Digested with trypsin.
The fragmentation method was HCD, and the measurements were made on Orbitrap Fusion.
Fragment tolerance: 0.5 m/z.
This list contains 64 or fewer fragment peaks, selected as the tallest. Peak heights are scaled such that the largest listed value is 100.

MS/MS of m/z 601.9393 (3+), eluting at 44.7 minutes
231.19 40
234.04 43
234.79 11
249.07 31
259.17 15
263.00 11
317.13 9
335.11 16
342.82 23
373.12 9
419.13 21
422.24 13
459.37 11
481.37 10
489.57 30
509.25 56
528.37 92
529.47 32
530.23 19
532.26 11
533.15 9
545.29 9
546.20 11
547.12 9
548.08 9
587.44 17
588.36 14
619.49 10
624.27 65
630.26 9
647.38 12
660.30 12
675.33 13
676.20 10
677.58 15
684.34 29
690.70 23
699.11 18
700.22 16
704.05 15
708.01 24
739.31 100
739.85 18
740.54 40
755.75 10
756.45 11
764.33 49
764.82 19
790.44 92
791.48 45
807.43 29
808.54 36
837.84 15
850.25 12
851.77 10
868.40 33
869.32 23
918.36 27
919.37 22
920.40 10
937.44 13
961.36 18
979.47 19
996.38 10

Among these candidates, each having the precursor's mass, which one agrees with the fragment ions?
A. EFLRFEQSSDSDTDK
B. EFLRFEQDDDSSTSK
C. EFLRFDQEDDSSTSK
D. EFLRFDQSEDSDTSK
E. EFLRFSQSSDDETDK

C
Matched b and y ions stand at 5 for A, 12 for B, 15 for C, 11 for D and 5 for E.

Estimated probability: 99%
Identified fragments:
234.04  y2
335.11  y3
422.24  y4
509.25  y5
624.27  y6
739.31  y7
868.40  y8
996.38  y9
630.26  y11^2
708.01  y12^2
764.33  y13^2
837.84  y14^2
546.20  b4
808.54  b6
317.13  y3-H2O
675.33  b5-H2O
249.07  a2
869.32  y8 M+1